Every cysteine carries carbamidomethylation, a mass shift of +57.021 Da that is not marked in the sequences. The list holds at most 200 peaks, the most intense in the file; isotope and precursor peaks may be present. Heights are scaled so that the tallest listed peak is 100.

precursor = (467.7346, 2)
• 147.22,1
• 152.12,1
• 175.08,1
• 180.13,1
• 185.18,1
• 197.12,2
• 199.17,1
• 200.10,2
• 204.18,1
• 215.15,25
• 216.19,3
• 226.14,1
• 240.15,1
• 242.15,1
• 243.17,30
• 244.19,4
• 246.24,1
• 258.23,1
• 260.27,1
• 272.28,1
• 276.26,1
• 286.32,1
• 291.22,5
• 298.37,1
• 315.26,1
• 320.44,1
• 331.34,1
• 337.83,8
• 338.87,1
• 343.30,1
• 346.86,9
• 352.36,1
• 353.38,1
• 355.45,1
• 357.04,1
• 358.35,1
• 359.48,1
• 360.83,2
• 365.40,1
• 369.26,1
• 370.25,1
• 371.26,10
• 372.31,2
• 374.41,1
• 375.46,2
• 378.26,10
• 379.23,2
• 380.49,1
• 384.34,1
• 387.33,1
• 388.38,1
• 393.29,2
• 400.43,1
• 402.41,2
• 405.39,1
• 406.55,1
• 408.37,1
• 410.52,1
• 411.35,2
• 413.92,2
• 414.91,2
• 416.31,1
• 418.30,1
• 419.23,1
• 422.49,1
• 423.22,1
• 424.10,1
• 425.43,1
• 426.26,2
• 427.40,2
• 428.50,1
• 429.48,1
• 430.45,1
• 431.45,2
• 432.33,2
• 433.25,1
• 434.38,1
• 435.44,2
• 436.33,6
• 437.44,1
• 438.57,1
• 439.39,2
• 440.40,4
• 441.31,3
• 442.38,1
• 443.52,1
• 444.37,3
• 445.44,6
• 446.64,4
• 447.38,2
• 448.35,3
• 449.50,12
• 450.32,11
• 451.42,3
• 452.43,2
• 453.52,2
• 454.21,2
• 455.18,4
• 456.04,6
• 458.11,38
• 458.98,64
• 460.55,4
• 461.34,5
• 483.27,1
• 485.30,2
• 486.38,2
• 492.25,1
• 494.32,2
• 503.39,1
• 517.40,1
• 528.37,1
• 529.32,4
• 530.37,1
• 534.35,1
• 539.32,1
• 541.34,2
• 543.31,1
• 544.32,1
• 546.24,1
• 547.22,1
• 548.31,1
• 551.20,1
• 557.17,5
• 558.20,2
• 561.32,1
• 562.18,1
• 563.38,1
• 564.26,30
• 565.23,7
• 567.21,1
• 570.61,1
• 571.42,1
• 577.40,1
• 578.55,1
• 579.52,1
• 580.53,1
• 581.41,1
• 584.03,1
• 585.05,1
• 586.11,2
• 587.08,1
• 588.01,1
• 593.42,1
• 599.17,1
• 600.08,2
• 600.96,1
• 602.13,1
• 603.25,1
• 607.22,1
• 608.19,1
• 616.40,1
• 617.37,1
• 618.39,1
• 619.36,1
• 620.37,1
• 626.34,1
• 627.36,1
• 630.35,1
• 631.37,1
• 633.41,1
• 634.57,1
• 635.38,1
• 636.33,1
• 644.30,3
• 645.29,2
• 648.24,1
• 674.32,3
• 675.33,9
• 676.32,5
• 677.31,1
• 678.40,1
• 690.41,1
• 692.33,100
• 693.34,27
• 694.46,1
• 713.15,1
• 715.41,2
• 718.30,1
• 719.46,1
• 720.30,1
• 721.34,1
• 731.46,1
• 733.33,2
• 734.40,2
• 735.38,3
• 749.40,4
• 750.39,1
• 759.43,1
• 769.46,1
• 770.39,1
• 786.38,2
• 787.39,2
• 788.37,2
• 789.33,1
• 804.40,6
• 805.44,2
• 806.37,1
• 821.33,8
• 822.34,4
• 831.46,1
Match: LEQWSSGK
How sure: high, 99%
Chemical formula: C41H63N11O14; Monoisotopic mass: 933.4556 Da; Mass error: -1.0 ppm; Cleavages seen: 5 of 7; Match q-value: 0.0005; Neutral mass: 933.455 Da; Residues whose order the peaks leave open: S6-K8
Marked peaks: 215.15 [a2], 243.17 [b2], 291.22 [y3], 346.86 [y6^2], 371.26 [b3], 372.31 [b3+i], 378.26 [y4], 379.23 [y4+i], 458.98 [precursor-H2O^2], 529.32 [a4], 564.26 [y5], 565.23 [y5+i], 644.30 [b5], 645.29 [b5+i], 674.32 [y6-H2O], 675.33 [y6-NH3], 676.32 [y6-NH3+i], 692.33 [y6], 693.34 [y6+i], 804.40 [y7-NH3], 805.44 [y7-NH3+i], 821.33 [y7], 822.34 [y7+i]

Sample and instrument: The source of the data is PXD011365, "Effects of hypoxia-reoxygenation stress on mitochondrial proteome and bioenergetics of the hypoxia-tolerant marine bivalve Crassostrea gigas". Material from Magallana gigas was analysed. Sample details: material: gill mitochondria; extract: phosphoprotein-enriched mitochondrial proteins. Proteolytic enzyme: trypsin. Low-resolution MS/MS; allow 0.5 m/z on fragment masses.